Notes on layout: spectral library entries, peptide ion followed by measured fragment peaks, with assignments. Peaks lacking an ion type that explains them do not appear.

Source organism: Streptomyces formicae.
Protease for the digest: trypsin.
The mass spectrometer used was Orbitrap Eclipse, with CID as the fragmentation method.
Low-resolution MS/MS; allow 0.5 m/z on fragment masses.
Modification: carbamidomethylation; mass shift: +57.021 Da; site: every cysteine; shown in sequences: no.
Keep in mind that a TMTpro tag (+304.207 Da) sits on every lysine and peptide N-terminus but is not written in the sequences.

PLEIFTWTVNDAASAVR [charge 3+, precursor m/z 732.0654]
274.2	5	y2
345.2	11	y3
432.3	37	y4
433.2	7	y4 isotope
503.3	29	y5
574.3	10	y6
644.3	7	b3
646.9	26	b8 2+
687.3	34	b9-H2O 2+
689.2	14	y7
696.4	5	b9 2+
757.5	12	b4
803.4	32	y8
804.4	20	y8 isotope
811.0	7	b11 2+
846.4	12	b12 2+
881.9	18	b13 2+
902.5	19	y9
903.4	12	y9 isotope
904.6	18	b5
905.5	11	b5 isotope
961.3	10	b15 2+
1003.5	22	y10
1004.5	17	y10 isotope
1005.6	19	b6
1006.7	6	b6 isotope
1011.0	100	b16 2+
1191.6	13	b7
1192.6	6	b7 isotope
Conf.: 99%

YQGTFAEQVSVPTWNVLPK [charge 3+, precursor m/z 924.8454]
451.2	17	y1
548.4	100	y2
549.4	34	y2 isotope
615.5	17	b8 2+
629.8	23	y8 2+
661.5	54	y3
662.5	15	y3 isotope
665.3	42	b9 2+
699.3	23	b10-H2O 2+
748.8	25	b11-H2O 2+
760.5	8	y4
874.5	11	y5
901.4	9	b5 or y13 2+
1057.0	73	b16 2+
1101.5	8	b7
1113.5	41	b17 2+
1258.7	76	y8
1328.6	7	b9
1496.7	9	b11-H2O
1497.8	9	b11-H2O isotope
1514.7	60	b11
Conf.: 99%